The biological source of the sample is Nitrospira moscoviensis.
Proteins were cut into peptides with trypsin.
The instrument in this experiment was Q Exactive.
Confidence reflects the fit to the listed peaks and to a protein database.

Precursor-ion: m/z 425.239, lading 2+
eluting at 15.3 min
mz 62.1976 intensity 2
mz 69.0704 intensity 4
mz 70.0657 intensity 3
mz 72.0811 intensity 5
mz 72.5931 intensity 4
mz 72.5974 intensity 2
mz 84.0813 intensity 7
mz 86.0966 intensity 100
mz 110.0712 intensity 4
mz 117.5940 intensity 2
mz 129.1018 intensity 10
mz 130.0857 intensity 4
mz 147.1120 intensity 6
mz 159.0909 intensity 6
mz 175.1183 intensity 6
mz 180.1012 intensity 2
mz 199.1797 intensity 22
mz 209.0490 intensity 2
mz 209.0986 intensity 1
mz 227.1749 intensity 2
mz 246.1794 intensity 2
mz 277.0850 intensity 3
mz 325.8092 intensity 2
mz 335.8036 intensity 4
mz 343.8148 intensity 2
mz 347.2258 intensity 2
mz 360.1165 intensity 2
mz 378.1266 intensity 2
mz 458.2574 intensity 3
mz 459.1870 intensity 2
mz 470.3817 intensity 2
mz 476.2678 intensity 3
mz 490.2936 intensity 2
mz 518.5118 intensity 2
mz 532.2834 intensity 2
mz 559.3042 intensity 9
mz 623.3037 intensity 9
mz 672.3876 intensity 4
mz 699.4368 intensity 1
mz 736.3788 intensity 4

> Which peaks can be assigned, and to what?
y1 = 147.1120, y2 = 246.1794, y3 = 347.2258, y4 = 476.2678, y5 = 623.3037, y6 = 736.3788, b2 = 227.1749, y1-H2O = 129.1018, y1-NH3 = 130.0857, y4-H2O = 458.2574, y5-CH4SO = 559.3042, y6-CH4SO = 672.3876, a2 = 199.1797, int. M(ox)E = 277.0850, immonium V = 72.0811, immonium K-NH3 = 84.0813, immonium L/I = 86.0966

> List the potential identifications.
IIM(ox)ETVK
Estimated confidence: 99%

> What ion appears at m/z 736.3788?
The signal at m/z 736.3788 is annotated y6: the last 6 residues (IMETVK), charge 1+.

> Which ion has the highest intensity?
The annotation at m/z 86.0966 is immonium L/I, which stands for the immonium ion of leucine or isoleucine.